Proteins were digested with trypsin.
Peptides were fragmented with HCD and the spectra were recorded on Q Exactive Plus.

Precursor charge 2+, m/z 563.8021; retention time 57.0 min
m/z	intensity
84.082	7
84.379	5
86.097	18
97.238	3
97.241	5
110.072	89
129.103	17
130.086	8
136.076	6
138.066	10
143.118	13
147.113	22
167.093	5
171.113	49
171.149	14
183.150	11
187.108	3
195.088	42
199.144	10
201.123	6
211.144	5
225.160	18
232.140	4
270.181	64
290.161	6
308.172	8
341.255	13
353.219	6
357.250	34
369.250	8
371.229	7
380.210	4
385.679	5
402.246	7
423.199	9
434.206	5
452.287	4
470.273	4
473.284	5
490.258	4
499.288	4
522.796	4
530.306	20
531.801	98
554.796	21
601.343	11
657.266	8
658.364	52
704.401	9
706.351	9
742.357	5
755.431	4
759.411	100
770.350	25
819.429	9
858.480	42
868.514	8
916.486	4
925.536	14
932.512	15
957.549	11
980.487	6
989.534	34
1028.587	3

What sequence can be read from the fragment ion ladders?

The precursor appears at m/z 563.8021 with charge 2+; its neutral mass is 1125.590 Da.

y ladder, starting at 19.018 for water plus a proton, read from the C-terminus:
y1 147.113: +128.095 = K
y3 357.250: +210.137 = a gap (could be L/I + P, in either order)
y? 704.401: +347.151 = an unread stretch
y? 819.429: +115.028 = D
y? 932.512: +113.083 = L/I
y? 989.534: +57.022 = G
From the last y ion to the intact peptide (MH+): 137.06 = H

b ladder, starting at 1.007 for a proton, read from the N-terminus:
b2 195.088: +194.081 = a gap (could be G + H, in either order)
b3 308.172: +113.084 = L/I
b4 423.199: +115.027 = D
b6 657.266: +234.067 = a gap (could be M(+15.99) + S, in either order)
b7 770.350: +113.084 = L/I
b9 980.487: +210.137 = a gap (could be L/I + P, in either order)
How far from the last b ion to MH+ minus water? 128.10 = K

Partial sequence: HGLD[234.067]L[210.137]K. Mass does not tell L from I, so L stands for either.

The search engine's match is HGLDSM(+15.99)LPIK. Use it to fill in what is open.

234.067 = SM(+15.99) (calculated 234.067)
210.137 = PI (calculated 210.137)
Whole peptide: calculated 1125.585 Da, measured 1125.590.

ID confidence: 99%
Fragment annotation: 84.082 (imm. K-NH3), 86.097 (imm. L/I), 110.072 (imm. H), 129.103 (y1-H2O), 130.086 (y1-NH3), 147.113 (y1), 167.093 (a2), 195.088 (b2), 290.161 (b3-H2O), 308.172 (b3), 357.250 (y3), 385.679 (b7++), 423.199 (b4), 434.206 (b8++), 531.801 (precursor-CH4SO++), 554.796 (precursor-H2O++), 657.266 (b6), 704.401 (y6), 706.351 (b7-CH4SO), 742.357 (a7), 755.431 (y7-CH4SO), 770.350 (b7), 819.429 (y7), 868.514 (y8-CH4SO), 916.486 (b9-CH4SO), 925.536 (y9-CH4SO), 932.512 (y8), 980.487 (b9), 989.534 (y9)
Probably mixed in: VAVVTGAGAGLGR, 2+, precursor 564.33. Ions: 171.113 (b2), 232.140 (y2), 270.181 (b3), 369.250 (b4), 402.246 (y4), 473.284 (y5), 530.306 (y6), 601.343 (y7), 658.364 (y8), 759.411 (y9), 858.480 (y10), 957.549 (y11), 1028.587 (y12)